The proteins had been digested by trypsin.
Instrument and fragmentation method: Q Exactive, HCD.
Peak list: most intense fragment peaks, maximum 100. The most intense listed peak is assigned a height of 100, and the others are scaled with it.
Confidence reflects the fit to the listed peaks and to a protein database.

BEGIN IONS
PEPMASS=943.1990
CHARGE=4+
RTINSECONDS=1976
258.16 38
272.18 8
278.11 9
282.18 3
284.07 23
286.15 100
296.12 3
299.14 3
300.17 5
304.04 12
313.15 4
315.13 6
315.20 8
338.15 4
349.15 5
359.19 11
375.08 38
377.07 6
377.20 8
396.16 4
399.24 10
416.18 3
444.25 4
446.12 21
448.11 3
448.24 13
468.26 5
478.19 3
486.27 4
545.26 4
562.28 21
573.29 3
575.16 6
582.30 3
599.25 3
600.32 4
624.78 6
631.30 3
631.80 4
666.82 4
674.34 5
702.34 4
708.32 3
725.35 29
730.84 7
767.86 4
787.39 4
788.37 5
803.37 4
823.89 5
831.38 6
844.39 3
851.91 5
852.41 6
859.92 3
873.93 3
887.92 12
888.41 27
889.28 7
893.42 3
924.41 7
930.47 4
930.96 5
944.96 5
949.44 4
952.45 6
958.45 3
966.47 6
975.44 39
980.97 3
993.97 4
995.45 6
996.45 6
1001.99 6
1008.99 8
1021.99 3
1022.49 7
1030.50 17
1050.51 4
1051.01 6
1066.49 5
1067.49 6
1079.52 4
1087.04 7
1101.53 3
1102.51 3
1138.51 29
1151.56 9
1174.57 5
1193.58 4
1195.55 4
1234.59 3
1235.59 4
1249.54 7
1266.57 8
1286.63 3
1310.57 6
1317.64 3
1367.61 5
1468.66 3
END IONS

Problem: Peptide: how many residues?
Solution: A total of 33 residues.

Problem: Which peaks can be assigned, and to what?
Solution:
m/z 377.20: y3
m/z 448.24: y4
m/z 562.28: y5
m/z 725.35: y6
m/z 888.41: y7
m/z 975.44: y8
m/z 1138.51: y9
m/z 1266.57: y10
m/z 1367.61: y11
m/z 1468.66: y12
m/z 286.15: b2
m/z 399.24: b3
m/z 486.27: b4
m/z 600.32: b5
m/z 873.93: b15++
m/z 930.96: b16++
m/z 966.47: b17++
m/z 1001.99: b18++
m/z 1030.50: b19++
m/z 1087.04: b20++
m/z 1151.56: b21++
m/z 359.19: y3-H2O
m/z 545.26: y5-NH3
m/z 708.32: y6-NH3
m/z 1249.54: y10-NH3
m/z 624.78: y10-H2O++
m/z 468.26: b4-H2O
m/z 582.30: b5-H2O
m/z 1021.99: b19-NH3++
m/z 258.16: a2
m/z 272.18: internal WI-CO
m/z 278.11: internal YN
m/z 300.17: internal WI
m/z 313.15: internal NPT
m/z 315.13: internal NAE
m/z 349.15: internal YNA
m/z 416.18: internal NAET
m/z 478.19: internal YNAE
m/z 1022.49: b19-NH3++ 13C

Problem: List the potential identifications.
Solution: VWISNPTWANHHGVFNAAGLETTQYSYYNAETK
Match confidence: secure

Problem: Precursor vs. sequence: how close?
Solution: theoretical_mz=943.1972; error=+1.9 ppm.

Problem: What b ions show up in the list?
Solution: b2, b3, b4, b5, b15, b16, b17, b18, b19, b20 and b21.

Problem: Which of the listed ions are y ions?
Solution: y3, y4, y5, y6, y7, y8, y9, y10, y11 and y12.

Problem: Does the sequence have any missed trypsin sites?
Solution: Zero.